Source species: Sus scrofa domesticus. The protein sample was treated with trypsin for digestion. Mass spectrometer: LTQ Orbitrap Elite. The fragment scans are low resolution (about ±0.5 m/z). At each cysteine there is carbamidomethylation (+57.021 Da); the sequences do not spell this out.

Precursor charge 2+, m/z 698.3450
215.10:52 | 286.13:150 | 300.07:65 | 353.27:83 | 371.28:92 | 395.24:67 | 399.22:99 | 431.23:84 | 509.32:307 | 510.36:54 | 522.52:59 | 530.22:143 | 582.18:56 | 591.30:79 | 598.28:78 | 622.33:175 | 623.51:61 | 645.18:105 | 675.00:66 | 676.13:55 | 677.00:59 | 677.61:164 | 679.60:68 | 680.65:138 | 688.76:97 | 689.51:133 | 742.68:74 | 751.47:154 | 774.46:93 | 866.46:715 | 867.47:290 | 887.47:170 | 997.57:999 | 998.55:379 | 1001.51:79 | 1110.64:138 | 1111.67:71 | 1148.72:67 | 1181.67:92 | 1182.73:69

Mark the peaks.
997.57	y8
866.46	y7
998.55	y8 13C
509.32	y4
867.47	y7 13C
622.33	y5
887.47	b8
751.47	y6
286.13	b3
530.22	b5
1110.64	y9
689.51	precursor-H2O 2+
399.22	b4
774.46	b7
1181.67	y10
371.28	a4
591.30	y10 2+
1001.51	b9
1111.67	y9 13C
1182.73	y10 13C
1148.72	b10
395.24	y3
623.51	y5 13C
510.36	y4 13C
215.10	b2

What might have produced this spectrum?
VDALMDEINFTK
ID confidence: almost certain

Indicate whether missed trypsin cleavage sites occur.
Missed sites: 0.

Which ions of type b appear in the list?
b2, b3, b4, b5, b7, b8, b9 and b10.

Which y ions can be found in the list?
y3, y4, y5, y6, y7, y8, y9 and y10.